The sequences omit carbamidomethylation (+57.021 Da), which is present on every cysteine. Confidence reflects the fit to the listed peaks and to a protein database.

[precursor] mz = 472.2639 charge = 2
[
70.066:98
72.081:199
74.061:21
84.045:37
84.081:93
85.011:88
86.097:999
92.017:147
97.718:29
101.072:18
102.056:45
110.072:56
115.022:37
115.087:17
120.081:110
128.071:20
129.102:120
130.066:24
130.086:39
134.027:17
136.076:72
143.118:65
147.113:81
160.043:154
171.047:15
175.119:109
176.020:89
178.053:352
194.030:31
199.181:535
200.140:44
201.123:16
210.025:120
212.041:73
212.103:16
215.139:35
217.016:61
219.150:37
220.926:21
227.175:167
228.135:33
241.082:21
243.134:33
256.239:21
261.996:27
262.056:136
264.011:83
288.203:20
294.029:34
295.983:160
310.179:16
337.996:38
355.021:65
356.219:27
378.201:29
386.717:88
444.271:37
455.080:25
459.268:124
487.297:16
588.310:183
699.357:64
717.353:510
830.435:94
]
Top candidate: LLEEGNLR
ID confidence: high, 99%
PTMs: none; Chemical formula: C40H70N12O14; Monoisotopic mass: 942.5134 Da; Mass error: -0.2 ppm; Share of listed intensity explained: 48%; Bond coverage: 6 of 7; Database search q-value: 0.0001; Residues whose order the peaks leave open: G5-N6
Annotation:
ion	m/z
y1	175.12
y2	288.20
y4	459.27
y5	588.31
y6	717.35
y7	830.44
b2	227.18
b3	356.22
a2	199.18
internal-NL-CO	200.14
internal-LE-CO	215.14
internal-NL	228.14
internal-LE	243.13
imm(E-H2O)	84.05
imm(L/I)	86.10
imm(E)	102.06

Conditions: Origin (species): Drosophila melanogaster. The sample: material: whole adult flies; extract: anti-GFP immunoprecipitate. Proteins were subjected to digestion with trypsin. Run on Q Exactive.